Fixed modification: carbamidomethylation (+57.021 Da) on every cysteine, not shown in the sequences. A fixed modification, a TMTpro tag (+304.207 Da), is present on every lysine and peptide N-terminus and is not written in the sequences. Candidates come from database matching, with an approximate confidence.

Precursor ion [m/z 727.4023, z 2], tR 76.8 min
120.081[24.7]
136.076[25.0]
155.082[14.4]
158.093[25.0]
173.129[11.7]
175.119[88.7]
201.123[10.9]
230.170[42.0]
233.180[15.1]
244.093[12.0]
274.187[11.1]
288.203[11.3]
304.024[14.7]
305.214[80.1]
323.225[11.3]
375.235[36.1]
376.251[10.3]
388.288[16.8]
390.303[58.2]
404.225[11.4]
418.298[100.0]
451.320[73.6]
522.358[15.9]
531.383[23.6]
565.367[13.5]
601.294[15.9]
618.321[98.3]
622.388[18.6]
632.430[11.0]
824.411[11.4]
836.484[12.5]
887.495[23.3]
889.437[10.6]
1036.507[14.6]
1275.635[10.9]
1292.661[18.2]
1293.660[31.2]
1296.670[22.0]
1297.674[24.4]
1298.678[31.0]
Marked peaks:
ion	m/z
y1 +R	175.119
y2 +L	288.203
y3 +S	375.235
y5 +NE	618.321
y8 +GVD	889.437
y9 +F	1036.507
b1 +L	418.298
b2 +F	565.367
b3 +G	622.388
b5 +VD	836.484
y1-NH3	158.093
y5-NH3	601.294
a1	390.303
int. SL-CO	173.129
int. SL	201.123
int. NE	244.093
F immonium	120.081
cleaved tag	305.214
Ranked matches:
1. LFGVDNESLR (99%)
Mods: only the fixed ones; Chemical formula: C58[13C]7H105N15[15N]2O20; Theoretical neutral mass: 1452.7897 Da; Bond coverage: 7 of 9; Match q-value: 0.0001; Order taken from the database: V4-D5, N6-E7

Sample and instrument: Source organism: Rattus norvegicus. Recorded for this sample: strain: Wistar (RjHan:WI), male; material: liver; fraction: 2. The proteins were cleaved with trypsin. Setup: Q Exactive HF, HCD.